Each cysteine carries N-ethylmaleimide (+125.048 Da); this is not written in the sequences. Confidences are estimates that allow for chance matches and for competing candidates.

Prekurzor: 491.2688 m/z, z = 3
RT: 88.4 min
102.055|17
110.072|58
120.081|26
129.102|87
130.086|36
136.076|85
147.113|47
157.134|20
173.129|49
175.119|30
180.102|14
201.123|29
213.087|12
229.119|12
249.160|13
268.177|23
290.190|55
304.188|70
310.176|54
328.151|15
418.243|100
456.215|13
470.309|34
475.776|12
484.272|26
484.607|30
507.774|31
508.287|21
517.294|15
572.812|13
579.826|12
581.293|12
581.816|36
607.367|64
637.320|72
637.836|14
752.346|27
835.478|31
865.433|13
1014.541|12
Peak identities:
- y1 +K, 147.113
- y2 +Y, 310.176
- y5 +PTE, 637.320
- y6 +D, 752.346
- y7 +I, 865.433
- b4, 470.309
- b5 +H, 607.367
- b5^2, 304.188
- b7 +ID, 835.478
- b7^2, 418.243
- b9^2 +PT, 517.294
- b10^2 +E, 581.816
- y1-18, 129.102
- y1-17, 130.086
- b9-18^2, 508.287
- b10-18^2, 572.812
- internal-ID-28, 201.123
- internal-DP, 213.087
- internal-ID, 229.119
- internal-PTE, 328.151
- immonium E, 102.055
- immonium H, 110.072
- immonium Y, 136.076
First choice: TRVLHIDPTEYK
Confidence in the match: very strong, 99%
Lower-ranked matches: nothing close
Chemical formula: C66H106N18O20
Monoisotopic mass: 1470.7831 Da
Error: +1.0 ppm
Share of listed intensity explained: 71%
Bond coverage: 7 of 11
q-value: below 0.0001
From protein: Coatomer subunit alpha (alphaCOP, O77285)
Location: 586-597
Precursor neutral mass: 1470.785 Da
Stretches of unproven order: T1-L4, P8-T9

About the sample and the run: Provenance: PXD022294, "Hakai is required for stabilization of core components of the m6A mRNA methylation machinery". Sample origin: Drosophila melanogaster. The sample: strain: S2R+; material: cells; genotype: control knockdown (lacZ dsRNA). The protease used was trypsin. Spectra from Q Exactive Plus, fragmentation method HCD.